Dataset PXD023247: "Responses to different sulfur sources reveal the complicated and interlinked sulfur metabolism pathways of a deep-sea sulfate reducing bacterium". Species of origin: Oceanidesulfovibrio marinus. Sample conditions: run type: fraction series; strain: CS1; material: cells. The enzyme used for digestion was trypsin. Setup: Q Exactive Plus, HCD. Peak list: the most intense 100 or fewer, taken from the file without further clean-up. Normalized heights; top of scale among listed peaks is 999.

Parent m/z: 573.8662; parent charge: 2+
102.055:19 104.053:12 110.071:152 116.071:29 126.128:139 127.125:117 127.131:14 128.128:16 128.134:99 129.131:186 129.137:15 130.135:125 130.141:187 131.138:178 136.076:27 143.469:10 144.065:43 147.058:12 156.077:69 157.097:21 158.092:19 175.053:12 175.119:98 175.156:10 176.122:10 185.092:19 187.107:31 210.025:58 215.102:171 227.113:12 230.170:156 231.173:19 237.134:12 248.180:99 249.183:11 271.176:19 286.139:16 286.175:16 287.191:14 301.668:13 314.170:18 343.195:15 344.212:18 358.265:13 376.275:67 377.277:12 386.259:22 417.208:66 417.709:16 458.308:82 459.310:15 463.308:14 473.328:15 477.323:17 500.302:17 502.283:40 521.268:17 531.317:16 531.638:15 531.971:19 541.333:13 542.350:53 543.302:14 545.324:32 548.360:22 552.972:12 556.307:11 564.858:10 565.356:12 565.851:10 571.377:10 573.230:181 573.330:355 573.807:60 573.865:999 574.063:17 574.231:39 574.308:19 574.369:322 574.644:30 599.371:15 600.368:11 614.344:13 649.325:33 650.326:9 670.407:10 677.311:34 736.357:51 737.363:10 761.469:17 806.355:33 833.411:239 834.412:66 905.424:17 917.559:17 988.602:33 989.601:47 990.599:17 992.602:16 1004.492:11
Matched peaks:
126.128  reporter ion
127.125  reporter ion
127.131  reporter ion
128.128  reporter ion
128.134  reporter ion
129.131  reporter ion
129.137  reporter ion
130.135  reporter ion
130.141  reporter ion
131.138  reporter ion
230.170  whole tag
231.173  whole tag M+1
287.191  b1+
358.265  a2+
376.275  y1+
377.277  y1+ M+1
386.259  b2+
459.310  y2-H2O+
477.323  y2+
500.302  b3+
548.360  y3+
564.858  p-H2O++
565.356  p-NH3++
571.377  a4+
573.865  p++
599.371  b4+
600.368  b4+ M+1
670.407  b5+
761.469  y5+
Call: [TMT6plex]-GVNVATK[TMT6plex]
Confidence: moderate, 80%
Alternatives: nothing close